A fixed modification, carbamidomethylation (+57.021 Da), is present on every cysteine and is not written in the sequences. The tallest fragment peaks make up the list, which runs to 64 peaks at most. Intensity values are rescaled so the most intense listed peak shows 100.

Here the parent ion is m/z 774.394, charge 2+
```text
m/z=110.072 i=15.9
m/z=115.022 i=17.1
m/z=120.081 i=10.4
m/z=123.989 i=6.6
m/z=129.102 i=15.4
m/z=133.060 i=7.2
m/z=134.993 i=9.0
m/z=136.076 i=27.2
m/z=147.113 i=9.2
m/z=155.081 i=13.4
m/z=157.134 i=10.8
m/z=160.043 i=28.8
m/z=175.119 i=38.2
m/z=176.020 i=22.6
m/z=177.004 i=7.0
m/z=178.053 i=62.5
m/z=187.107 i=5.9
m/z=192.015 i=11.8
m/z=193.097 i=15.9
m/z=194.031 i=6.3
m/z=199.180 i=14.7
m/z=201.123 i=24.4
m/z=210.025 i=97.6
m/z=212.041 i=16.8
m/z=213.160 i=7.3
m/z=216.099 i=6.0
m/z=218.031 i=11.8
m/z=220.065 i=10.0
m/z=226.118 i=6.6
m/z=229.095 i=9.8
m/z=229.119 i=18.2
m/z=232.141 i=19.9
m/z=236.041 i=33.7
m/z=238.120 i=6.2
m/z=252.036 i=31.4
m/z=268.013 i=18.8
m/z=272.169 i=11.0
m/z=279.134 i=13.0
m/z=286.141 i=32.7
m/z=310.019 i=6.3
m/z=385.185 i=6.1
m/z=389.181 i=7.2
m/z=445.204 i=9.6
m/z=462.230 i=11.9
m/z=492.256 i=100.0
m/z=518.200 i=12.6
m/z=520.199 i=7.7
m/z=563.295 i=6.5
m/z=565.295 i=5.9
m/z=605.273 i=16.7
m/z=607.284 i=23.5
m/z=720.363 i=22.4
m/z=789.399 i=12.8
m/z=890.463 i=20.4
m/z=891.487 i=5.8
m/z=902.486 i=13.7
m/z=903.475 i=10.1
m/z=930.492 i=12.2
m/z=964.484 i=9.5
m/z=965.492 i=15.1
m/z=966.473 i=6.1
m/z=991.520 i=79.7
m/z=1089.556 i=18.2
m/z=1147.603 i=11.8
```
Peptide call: ATNNGVTGLIDPYGR (very strong, 99%)
Chemical formula: C66H106N20O23 | Monoisotopic mass: 1546.7740 Da | Neutral mass: 1546.773 Da
Annotation: 136.076 [imm(Y)], 155.081 [b2-H2O], 175.119 [y1], 232.141 [y2], 385.185 [internal-NNGV], 492.256 [y4], 565.295 [y11-H2O^2], 607.284 [y5], 720.363 [y6], 890.463 [y8], 991.520 [y9], 1147.603 [y11]

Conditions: Protease used: trypsin. Which instrument? Orbitrap Fusion. The peak lists were processed by MaxQuant, which moves fragments of known charge to their 1+ m/z.